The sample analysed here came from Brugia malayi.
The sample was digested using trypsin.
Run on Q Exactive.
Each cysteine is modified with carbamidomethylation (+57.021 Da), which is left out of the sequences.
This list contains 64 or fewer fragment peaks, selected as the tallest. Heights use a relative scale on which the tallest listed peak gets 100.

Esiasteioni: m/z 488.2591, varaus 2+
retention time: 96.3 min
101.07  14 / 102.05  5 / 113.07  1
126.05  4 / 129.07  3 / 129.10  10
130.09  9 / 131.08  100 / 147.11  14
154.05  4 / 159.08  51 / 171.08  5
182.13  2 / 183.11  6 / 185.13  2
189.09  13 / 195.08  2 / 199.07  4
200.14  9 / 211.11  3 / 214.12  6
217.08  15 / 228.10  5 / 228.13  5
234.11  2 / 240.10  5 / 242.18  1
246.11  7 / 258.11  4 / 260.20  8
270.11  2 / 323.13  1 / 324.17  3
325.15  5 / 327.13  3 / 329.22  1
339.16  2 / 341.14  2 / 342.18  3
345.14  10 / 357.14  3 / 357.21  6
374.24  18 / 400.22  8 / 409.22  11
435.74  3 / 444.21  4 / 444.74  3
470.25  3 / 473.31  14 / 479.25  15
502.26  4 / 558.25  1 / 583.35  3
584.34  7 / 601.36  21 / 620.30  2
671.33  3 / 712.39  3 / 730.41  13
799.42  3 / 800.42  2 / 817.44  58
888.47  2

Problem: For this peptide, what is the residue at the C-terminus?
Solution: Lysine, i.e. K.

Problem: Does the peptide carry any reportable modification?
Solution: Nope.

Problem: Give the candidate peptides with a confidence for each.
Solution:
- SASEQVNLK: 0.99

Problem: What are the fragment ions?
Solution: 147.11: y1 | 260.20: y2 | 374.24: y3 | 473.31: y4 | 601.36: y5 | 730.41: y6 | 817.44: y7 | 409.22: y7²⁺ | 888.47: y8 | 444.74: y8²⁺ | 159.08: b2 | 246.11: b3 | 129.10: y1-H2O | 130.09: y1-NH3 | 242.18: y2-H2O | 357.21: y3-NH3 | 584.34: y5-NH3 | 712.39: y6-H2O | 799.42: y7-H2O | 800.42: y7-NH3 | 400.22: y7-H2O²⁺ | 435.74: y8-H2O²⁺ | 228.10: b3-H2O | 357.14: b4-H2O | 131.08: a2 | 479.25: precursor-H2O²⁺ | 189.09: internal SE-CO | 199.07: internal SE-H2O | 200.14: internal QV-CO | 214.12: internal VN | 217.08: internal SE | 228.13: internal QV | 240.10: internal EQ-H2O | 258.11: internal EQ | 327.13: internal SEQ-H2O | 342.18: internal QVN | 345.14: internal SEQ | 444.21: internal SEQV | 101.07: Imm-Q | 102.05: Imm-E